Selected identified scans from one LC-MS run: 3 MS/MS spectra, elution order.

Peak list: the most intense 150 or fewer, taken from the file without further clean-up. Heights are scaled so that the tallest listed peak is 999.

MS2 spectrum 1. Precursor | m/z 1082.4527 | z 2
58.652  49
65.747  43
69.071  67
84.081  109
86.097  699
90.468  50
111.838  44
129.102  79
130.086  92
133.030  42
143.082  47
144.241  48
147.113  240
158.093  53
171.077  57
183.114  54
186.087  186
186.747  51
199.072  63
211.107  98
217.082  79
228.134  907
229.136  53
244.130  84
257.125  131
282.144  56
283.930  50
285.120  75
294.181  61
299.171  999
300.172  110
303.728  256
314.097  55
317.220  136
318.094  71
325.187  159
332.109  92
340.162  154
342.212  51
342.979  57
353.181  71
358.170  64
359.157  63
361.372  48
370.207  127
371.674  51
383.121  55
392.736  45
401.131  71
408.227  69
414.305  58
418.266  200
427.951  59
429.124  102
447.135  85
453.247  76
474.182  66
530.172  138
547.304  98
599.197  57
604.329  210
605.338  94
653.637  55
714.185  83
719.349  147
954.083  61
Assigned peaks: 147.113 -> y1; 294.181 -> y2; 408.227 -> y3; 217.082 -> b2; 332.109 -> b3; 447.135 -> b4; 129.102 -> y1-H2O; 130.086 -> y1-NH3; 199.072 -> b2-H2O; 314.097 -> b3-H2O; 429.124 -> b4-H2O; 530.172 -> b5-H2O; 318.094 -> int(SDD); 84.081 -> K-NH3 immonium; 86.097 -> L/I immonium
ID: ESDDTSSLGSDENTGFNNFK - 0.90
Precursor error: +1.5 ppm
Cleavages seen: 6 of 19
Order taken from the database: E1-S2, T5-N17

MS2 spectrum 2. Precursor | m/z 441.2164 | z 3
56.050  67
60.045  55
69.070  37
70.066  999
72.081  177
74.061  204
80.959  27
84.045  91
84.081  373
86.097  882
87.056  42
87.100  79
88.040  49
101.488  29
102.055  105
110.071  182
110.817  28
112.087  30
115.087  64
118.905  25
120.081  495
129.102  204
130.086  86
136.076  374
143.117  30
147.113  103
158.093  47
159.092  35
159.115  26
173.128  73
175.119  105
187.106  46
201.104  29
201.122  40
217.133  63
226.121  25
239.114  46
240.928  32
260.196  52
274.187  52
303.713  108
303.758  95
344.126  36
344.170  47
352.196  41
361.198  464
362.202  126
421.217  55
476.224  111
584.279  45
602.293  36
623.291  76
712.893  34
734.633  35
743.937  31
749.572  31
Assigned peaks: 175.119 -> y1; 361.198 -> y2; 476.224 -> y3; 623.291 -> y4; 352.196 -> b3; 602.293 -> b5; 158.093 -> y1-NH3; 344.170 -> y2-NH3; 421.217 -> b4-H2O; 584.279 -> b5-H2O; 239.114 -> int(TH); 60.045 -> S immonium; 70.066 -> P immonium; 74.061 -> T immonium; 86.097 -> L/I immonium; 88.040 -> D immonium; 110.071 -> H immonium; 112.087 -> R-NH3 immonium; 120.081 -> F immonium; 136.076 -> Y immonium; 159.092 -> W immonium; 87.100 -> L/I immonium 13C; 362.202 -> y2 13C
ID: ITHSYPFDWR - 0.99
Precursor error: +1.7 ppm
Cleavages seen: 6 of 9
Order taken from the database: I1-H3, S4-Y5

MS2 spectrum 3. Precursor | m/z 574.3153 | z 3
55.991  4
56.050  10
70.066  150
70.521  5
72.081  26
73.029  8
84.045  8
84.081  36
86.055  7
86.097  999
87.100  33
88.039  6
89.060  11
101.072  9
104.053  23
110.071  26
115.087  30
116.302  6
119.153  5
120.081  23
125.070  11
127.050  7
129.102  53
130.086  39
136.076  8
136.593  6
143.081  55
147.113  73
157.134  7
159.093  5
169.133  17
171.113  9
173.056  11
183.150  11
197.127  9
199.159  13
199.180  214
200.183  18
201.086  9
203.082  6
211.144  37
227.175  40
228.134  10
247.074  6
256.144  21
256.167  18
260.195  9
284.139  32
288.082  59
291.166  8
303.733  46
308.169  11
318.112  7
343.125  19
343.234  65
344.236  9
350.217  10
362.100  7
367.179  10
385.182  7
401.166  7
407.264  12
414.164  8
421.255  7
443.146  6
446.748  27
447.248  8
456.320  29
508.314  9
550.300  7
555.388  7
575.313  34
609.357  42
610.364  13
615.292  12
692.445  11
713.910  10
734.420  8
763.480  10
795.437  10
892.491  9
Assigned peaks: 147.113 -> y1; 343.234 -> y3; 456.320 -> y4; 555.388 -> y5; 692.445 -> y6; 763.480 -> y7; 227.175 -> b2; 129.102 -> y1-H2O; 130.086 -> y1-NH3; 199.180 -> a2; 169.133 -> int(PV-CO); 171.113 -> int(LG); 173.056 -> int(GD); 183.150 -> int(LP-CO); 197.127 -> int(PV); 201.086 -> int(AE); 211.144 -> int(LP); 247.074 -> int(DM); 288.082 -> int(GDD); 308.169 -> int(AHV); 318.112 -> int(DMA); 350.217 -> int(HVL); 362.100 -> int(DDM); 401.166 -> int(LGDD); 421.255 -> int(LAHV); 70.066 -> P immonium; 72.081 -> V immonium; 84.045 -> E-H2O immonium; 84.081 -> K-NH3 immonium; 86.097 -> L/I immonium; 88.039 -> D immonium; 104.053 -> M immonium; 110.071 -> H immonium; 87.100 -> L/I immonium 13C; 200.183 -> a2 13C; 344.236 -> y3 13C
ID: LLGDDMAELAHVLPVK - 0.90
Precursor error: +0.7 ppm
Cleavages seen: 7 of 15
Order taken from the database: G3-L9, P14-V15

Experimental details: Origin (species): Fructobacillus tropaeoli. Conditions of this sample: strain: CRL 2034; material: cell-free extract; medium: MRSf; time: 24 h growth; extract: size-exclusion chromatography selenium peak fraction, trypsin digest. Protein cleavage by trypsin. Run on Q Exactive HF, fragmented with HCD.